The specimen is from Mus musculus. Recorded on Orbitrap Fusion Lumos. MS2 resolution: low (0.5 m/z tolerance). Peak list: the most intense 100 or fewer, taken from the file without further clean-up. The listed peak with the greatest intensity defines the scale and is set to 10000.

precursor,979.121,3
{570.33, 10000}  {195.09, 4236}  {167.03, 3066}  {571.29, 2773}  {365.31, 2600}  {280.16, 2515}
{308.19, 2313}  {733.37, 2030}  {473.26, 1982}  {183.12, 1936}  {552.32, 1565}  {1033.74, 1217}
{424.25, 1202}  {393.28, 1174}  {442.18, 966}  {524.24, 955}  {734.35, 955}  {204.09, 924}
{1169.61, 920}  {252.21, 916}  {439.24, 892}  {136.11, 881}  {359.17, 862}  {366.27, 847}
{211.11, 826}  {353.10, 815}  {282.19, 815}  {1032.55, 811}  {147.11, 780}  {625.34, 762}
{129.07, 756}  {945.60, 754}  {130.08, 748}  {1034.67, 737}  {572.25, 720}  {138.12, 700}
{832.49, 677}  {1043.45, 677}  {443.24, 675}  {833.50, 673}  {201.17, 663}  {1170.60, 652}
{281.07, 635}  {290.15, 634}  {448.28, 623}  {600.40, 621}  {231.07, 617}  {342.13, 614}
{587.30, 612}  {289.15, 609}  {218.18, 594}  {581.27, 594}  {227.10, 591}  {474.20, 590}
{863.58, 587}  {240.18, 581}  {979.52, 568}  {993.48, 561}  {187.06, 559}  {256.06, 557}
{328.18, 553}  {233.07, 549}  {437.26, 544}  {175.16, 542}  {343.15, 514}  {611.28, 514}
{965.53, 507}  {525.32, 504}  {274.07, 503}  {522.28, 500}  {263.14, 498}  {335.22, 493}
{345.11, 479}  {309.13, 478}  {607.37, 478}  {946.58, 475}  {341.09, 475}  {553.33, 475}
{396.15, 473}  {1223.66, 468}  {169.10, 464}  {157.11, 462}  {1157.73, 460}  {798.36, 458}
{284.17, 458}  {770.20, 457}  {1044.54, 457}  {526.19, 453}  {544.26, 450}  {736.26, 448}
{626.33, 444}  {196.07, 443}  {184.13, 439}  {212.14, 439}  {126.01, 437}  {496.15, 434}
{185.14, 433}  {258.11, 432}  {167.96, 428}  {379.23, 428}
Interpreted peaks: 147.11 y1 +K, 218.18 y2 +A, 289.15 y3 +A, 473.26 y5 +PS, 570.33 y6 +P, 733.37 y7 +Y, 832.49 y8 +V, 945.60 y9 +L, 1032.55 y10 +S, 1169.61 y11 +H, 863.58 y17 2+, 359.17 y4-NH3, 552.32 y6-H2O, 1033.74 y20-H2O 2+, 183.12 b2-H3PO4, 280.16 b3-H3PO4, 393.28 b4-H3PO4, 524.24 b5-H3PO4, 625.34 b6-H3PO4, 136.11 imm. Y, 474.20 y5 iso1, 571.29 y6 iso1, 734.35 y7 iso1, 946.58 y9 iso1, 1170.60 y11 iso1
Possible peptides:
  LS[Phospho]PIMTEQDDLGDGDVHSLVYPPSAAK	95%
Formula: C124H196N31O47PS | Calculated mass: 2934.3358 Da | Share of listed intensity explained: 41% | Species: Mus musculus